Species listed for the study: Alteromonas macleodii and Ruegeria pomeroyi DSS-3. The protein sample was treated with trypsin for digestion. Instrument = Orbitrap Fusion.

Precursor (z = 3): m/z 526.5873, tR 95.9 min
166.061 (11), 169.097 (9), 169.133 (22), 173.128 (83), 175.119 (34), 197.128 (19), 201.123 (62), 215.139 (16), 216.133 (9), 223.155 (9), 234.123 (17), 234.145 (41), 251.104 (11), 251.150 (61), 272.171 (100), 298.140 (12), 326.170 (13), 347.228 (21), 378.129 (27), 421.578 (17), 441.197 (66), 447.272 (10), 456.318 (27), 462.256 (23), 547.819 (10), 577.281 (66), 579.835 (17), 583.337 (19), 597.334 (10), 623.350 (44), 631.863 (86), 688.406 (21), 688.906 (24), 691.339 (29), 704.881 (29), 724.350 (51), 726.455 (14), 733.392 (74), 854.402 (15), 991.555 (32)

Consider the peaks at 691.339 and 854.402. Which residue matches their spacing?
A gap of 163.063 fits tyrosine (Y), residue mass 163.063.

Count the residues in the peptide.
A total of 13 residues.

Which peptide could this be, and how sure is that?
{"LHPVEDYFDDLSK": "near certain, 99%"}

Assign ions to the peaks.
234.145 [y2 +SK]; 347.228 [y3 +L]; 462.256 [y4 +D]; 577.281 [y5 +D]; 724.350 [y6 +F]; 251.150 [b2 +LH]; 447.272 [b4 +PV]; 691.339 [b6 +ED]; 854.402 [b7 +Y]; 216.133 [y2-H2O]; 223.155 [a2]; 326.170 [int. PVE]; 378.129 [int. FDD]; 441.197 [int. PVED]